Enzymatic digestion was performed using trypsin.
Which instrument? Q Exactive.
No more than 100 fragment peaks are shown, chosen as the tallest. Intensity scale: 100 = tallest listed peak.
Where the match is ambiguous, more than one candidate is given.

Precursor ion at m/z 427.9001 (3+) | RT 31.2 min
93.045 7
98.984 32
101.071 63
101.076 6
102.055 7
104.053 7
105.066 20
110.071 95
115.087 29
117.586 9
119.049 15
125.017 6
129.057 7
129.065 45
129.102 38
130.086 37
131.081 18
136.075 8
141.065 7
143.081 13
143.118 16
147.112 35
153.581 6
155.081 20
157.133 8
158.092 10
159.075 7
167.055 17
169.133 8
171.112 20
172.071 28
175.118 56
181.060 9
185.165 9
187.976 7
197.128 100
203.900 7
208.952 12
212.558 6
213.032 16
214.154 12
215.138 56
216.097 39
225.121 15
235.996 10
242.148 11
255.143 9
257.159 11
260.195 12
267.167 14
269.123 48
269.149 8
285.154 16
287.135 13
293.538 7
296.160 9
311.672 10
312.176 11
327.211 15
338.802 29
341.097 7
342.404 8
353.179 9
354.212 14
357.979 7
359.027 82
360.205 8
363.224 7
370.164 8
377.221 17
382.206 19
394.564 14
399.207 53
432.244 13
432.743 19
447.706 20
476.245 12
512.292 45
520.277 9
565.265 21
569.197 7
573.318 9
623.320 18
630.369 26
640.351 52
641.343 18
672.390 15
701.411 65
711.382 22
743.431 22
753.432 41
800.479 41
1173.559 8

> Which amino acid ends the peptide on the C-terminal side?
R = arginine.

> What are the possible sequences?
EIASQLQLSHR (confidence 0.99)

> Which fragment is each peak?
m/z 101.07: Q immonium
m/z 102.06: a(1)
m/z 110.07: H immonium
m/z 158.09: y(1)-NH3
m/z 175.12: y(1)
m/z 215.14: a(2)
m/z 225.12: b(2)-H2O
m/z 269.12: internal ASQ-H2O
m/z 287.14: internal ASQ
m/z 296.16: b(3)-H2O
m/z 311.67: y(5)-H2O 2+
m/z 312.18: y(2)
m/z 377.22: y(6) 2+
m/z 399.21: y(3)
m/z 432.24: y(7)-H2O 2+
m/z 512.29: y(4)
m/z 623.32: y(5)-NH3
m/z 640.35: y(5)
m/z 641.34: precursor 2+
m/z 753.43: y(6)

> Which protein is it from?
Response regulator, LuxR family (NITMOv2_4038, A0A0K2GIJ7), residues 170 to 180.